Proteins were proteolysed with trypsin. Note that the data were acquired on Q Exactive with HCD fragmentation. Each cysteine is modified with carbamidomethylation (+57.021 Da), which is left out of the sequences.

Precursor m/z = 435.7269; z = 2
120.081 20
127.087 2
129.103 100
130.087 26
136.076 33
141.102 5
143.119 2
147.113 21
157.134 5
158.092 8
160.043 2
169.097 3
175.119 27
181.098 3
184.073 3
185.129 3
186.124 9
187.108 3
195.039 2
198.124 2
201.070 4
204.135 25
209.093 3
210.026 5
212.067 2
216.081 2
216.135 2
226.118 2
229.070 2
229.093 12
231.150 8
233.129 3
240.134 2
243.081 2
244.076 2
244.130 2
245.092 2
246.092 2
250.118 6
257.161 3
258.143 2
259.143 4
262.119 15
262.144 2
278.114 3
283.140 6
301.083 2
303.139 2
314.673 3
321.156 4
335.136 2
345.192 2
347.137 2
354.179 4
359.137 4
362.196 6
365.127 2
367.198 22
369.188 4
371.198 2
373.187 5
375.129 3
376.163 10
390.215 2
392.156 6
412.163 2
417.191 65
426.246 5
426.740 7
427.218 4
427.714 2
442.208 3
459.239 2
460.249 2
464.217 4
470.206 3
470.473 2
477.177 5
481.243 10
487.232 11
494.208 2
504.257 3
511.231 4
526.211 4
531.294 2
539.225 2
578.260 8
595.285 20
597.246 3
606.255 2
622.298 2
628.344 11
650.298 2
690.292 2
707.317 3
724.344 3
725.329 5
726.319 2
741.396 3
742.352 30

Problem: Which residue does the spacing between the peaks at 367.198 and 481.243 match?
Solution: The gap amounts to 114.045; the matching residue is asparagine (N) at residue mass 114.043.

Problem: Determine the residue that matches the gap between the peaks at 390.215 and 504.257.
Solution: The observed gap, 114.042, agrees with the residue mass of asparagine (N), 114.043.

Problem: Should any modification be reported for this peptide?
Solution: None to report.

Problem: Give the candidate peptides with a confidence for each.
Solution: KFNNYGK (0.99)

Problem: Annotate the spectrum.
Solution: 147.113: y1+, 204.135: y2+, 367.198: y3+, 481.243: y4+, 595.285: y5+, 742.352: y6+, 390.215: b3+, 504.257: b4+, 724.344: b6+, 129.103: y1-H2O+, 130.087: y1-NH3+, 186.124: y2-H2O+, 187.108: y2-NH3+, 464.217: y4-NH3+, 578.260: y5-NH3+, 725.329: y6-NH3+, 259.143: b2-NH3+, 373.187: b3-NH3+, 487.232: b4-NH3+, 650.298: b5-NH3+, 707.317: b6-NH3+, 427.218: parent-NH3++, 335.136: internal NYG, 376.163: internal FNN, 392.156: internal NNY, 539.225: internal FNNY, 120.081: F immonium, 136.076: Y immonium

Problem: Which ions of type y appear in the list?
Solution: y1, y2, y3, y4, y5 and y6.

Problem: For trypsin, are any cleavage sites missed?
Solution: After K1; 1 in total.